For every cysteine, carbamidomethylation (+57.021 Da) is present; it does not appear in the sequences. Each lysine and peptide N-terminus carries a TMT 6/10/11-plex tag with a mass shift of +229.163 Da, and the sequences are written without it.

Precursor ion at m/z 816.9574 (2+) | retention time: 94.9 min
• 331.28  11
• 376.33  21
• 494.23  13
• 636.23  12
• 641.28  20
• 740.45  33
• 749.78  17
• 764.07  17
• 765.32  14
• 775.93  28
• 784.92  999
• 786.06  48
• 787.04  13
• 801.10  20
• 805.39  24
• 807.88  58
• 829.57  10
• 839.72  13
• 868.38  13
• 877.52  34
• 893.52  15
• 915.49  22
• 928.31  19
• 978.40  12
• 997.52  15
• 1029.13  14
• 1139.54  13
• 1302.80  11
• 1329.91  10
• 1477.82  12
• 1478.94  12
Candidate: TYFVQEM[+15.9949]LK
Match confidence: good, 90%
Modifications: oxidation on M7
Molecular formula: C70[13C]8H123N13[15N]2O20S
Explained intensity: 8%
Bonds covered: 3 of 8
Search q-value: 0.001
Peptide ends: one end was not made by the enzyme
Ion assignments:
376.33 → y1
740.45 → b4
868.38 → b5
807.88 → precursor-H2O++

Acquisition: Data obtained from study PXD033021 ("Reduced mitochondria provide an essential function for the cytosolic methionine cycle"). In terms of species, the sample is from Paratrimastix pyriformis. Enzyme: trypsin. Instrument used: Orbitrap Fusion. Fragmentation used: CID. Low-resolution MS/MS; allow 0.5 m/z on fragment masses.